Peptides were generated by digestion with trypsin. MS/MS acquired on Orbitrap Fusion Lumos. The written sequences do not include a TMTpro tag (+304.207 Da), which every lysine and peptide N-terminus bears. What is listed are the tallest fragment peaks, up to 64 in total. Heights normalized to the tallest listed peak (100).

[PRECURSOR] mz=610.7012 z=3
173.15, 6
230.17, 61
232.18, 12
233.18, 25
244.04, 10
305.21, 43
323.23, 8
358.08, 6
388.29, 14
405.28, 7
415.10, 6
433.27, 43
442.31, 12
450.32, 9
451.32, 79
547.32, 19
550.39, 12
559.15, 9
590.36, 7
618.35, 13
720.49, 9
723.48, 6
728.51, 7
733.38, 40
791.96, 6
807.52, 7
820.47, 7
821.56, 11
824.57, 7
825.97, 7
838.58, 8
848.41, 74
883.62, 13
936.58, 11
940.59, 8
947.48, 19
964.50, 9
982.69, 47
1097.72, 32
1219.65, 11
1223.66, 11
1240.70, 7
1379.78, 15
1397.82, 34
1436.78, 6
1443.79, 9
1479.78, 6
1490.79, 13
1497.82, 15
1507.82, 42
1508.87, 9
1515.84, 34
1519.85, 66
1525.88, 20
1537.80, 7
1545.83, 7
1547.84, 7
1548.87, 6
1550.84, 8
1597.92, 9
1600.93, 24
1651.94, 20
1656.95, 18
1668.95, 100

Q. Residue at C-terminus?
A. Lysine, symbol K.

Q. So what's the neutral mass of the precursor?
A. The value is 1829.082 Da, the product of (m/z − 1.00728) and 3.

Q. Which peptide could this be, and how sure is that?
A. QNADDVKK
Chance of being right: 0.99
Alternative assignments: none close

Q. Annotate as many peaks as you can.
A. 305.21 = tag ion, 405.28 = a_1, 433.27 = b_1, 442.31 = y_2(2+), 451.32 = y_1, 547.32 = b_2, 590.36 = a_3, 618.35 = b_3, 733.38 = b_4, 848.41 = b_5, 883.62 = y_2, 947.48 = b_6, 982.69 = y_3, 1097.72 = y_4, 1379.78 = b_7, 1397.82 = y_7

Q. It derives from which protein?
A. Laminin subunit beta-1 (Lamb1, P02469), residues 1681 to 1688.

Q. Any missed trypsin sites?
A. 1: after K7.